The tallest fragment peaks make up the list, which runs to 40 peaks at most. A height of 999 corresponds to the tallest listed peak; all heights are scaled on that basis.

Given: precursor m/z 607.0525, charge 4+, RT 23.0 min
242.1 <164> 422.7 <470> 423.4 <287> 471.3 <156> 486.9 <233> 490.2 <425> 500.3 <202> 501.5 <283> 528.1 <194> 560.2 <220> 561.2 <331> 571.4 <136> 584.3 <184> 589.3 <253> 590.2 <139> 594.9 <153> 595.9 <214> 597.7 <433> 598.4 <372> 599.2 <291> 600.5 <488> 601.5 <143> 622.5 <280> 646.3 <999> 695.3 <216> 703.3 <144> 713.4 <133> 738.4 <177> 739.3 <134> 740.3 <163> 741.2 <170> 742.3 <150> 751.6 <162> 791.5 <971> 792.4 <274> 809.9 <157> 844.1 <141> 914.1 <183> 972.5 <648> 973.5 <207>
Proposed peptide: RAAATQPEAKDTPDEPWAFPAR
Chance of being right: 90%
Lower-ranked matches: -
Formula: C107H161N31O34 | Error: -0.5 ppm | Intensity explained: 37% | Species: Equus caballus | Precursor neutral mass: 2424.181 Da
Assignments:
mz,ion
422.7,y7(2+)
471.3,b5
490.2,y4
528.1,b15(3+)
561.2,y5
622.5,b17(3+)
646.3,b18(3+) or y17-H2O(3+)
791.5,b15(2+)
844.1,y7
914.1,y16(2+)

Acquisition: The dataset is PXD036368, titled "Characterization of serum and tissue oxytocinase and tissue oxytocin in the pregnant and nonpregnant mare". Origin (species): Equus caballus. Digestion enzyme: trypsin. Instrument of acquisition: Orbitrap Fusion. The fragment scans are low resolution (about ±0.5 m/z).